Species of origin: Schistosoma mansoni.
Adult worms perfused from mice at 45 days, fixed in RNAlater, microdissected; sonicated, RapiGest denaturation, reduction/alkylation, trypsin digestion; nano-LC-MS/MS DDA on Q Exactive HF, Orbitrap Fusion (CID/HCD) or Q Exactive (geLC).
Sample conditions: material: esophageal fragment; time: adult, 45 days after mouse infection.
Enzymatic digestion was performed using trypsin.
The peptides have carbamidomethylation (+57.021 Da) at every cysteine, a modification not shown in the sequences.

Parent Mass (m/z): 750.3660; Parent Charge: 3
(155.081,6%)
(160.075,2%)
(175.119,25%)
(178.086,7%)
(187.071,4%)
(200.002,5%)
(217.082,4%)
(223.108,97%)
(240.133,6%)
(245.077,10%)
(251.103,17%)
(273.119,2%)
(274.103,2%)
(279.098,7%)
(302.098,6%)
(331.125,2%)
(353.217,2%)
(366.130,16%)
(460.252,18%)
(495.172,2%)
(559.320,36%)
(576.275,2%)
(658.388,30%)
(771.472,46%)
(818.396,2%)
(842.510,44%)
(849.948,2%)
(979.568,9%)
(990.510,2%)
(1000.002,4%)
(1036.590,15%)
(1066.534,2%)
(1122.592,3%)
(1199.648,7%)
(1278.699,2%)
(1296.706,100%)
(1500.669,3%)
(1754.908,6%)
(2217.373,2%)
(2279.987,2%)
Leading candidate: SYDEGSGEKPYGHALVVGIDR [near certain]
Chemical formula: C98H149N27O34
Calculated mass: 2248.0760 Da
Error: +0.1 ppm
Share of listed intensity explained: 91%
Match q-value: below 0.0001
Stretches of unproven order: S1-Y2, G5-K9, G18-D20
Matched peaks:
(155.081,6%) "?"
(160.075,2%) "?"
(175.119,25%) "y1"
(178.086,7%) "?"
(187.071,4%) "internal EG"
(200.002,5%) "?"
(217.082,4%) "internal DE-CO"
(223.108,97%) "a2"
(240.133,6%) "?"
(245.077,10%) "internal DE"
(251.103,17%) "b2"
(273.119,2%) "y2-NH3"
(274.103,2%) "internal EGS"
(279.098,7%) "internal YD"
(302.098,6%) "internal DEG"
(331.125,2%) "internal EGSG"
(353.217,2%) "?"
(366.130,16%) "b3"
(460.252,18%) "y4"
(495.172,2%) "b4"
(559.320,36%) "y5"
(576.275,2%) "?"
(658.388,30%) "y6"
(771.472,46%) "y7"
(818.396,2%) "?"
(842.510,44%) "y8"
(849.948,2%) "?"
(979.568,9%) "y9"
(990.510,2%) "?"
(1000.002,4%) "y19^2+"
(1036.590,15%) "y10"
(1066.534,2%) "?"
(1122.592,3%) "?"
(1199.648,7%) "y11"
(1278.699,2%) "y12-H2O"
(1296.706,100%) "y12"
(1500.669,3%) "?"
(1754.908,6%) "y17"
(2217.373,2%) "?"
(2279.987,2%) "?"